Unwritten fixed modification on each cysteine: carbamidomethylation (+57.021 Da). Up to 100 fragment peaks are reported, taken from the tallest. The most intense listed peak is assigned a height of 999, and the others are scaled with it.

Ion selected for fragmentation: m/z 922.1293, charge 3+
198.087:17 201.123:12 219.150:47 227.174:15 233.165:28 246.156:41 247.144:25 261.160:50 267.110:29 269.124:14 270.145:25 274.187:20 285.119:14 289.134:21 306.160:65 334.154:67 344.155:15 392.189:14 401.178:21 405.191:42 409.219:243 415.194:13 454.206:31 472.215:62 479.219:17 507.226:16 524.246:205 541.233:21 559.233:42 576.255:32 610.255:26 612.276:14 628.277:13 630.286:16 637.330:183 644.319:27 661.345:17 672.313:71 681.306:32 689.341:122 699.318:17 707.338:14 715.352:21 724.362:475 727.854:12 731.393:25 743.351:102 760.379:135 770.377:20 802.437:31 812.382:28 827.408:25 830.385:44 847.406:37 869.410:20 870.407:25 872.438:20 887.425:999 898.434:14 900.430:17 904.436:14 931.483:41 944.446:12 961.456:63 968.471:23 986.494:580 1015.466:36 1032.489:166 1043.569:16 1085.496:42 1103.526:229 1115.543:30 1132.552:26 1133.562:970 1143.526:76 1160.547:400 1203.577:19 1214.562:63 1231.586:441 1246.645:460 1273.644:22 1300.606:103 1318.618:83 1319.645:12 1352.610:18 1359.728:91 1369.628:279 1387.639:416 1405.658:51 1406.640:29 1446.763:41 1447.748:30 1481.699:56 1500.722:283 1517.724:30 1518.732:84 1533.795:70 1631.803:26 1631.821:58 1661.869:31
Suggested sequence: WFAGNLASGGAAGASSLLFVYSLDYAR 0.99
Modified residues: none
Formula: C128H186N32O37
Calculated mass: 2763.3657 Da
Mass error: +0.1 ppm
Bonds covered: 23 of 26
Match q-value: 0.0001
Observed mass: 2763.366 Da
Order not fixed by the main ion series: W1-F2, G4-N5, A26-R27
Peak identities: y2+ 246.156, y3+ 409.219, y4+ 524.246, y5+ 637.330, y6+ 724.362, y7+ 887.425, y8+ 986.494, y9+ 1133.562, y10+ 1246.645, y11+ 1359.728, y12+ 1446.763, y13+ 1533.795, b2+ 334.154, b3+ 405.191, b5+ 576.255, b6+ 689.341, b7+ 760.379, b8+ 847.406, b9+ 904.436, b10+ 961.456, b11+ 1032.489, b12+ 1103.526, b13+ 1160.547, b14+ 1231.586, b15+ 1318.618, b16+ 1405.658, b17+ 1518.732, b18+ 1631.821, y3-NH3+ 392.189, y6-NH3+ 707.338, y7-H2O+ 869.410, y7-NH3+ 870.407, y9-H2O+ 1115.543, b5-NH3+ 559.233, b6-NH3+ 672.313, b7-NH3+ 743.351, b8-NH3+ 830.385, b11-NH3+ 1015.466, b13-NH3+ 1143.526, b14-NH3+ 1214.562, b15-H2O+ 1300.606, b16-H2O+ 1387.639, b17-H2O+ 1500.722, a2+ 306.160, a6+ 661.345, a13+ 1132.552, internal SL 201.123, internal FV-CO 219.150, internal LL 227.174, internal LF-CO 233.165, internal FV 247.144, internal LF 261.160

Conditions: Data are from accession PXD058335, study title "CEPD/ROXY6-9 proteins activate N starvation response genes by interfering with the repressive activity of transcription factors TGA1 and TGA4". Source species: Arabidopsis thaliana. For digestion, trypsin was used. The instrument was Q Exactive HF. Multiply charged fragments may be listed at their singly charged m/z, since the data were charge-deconvoluted.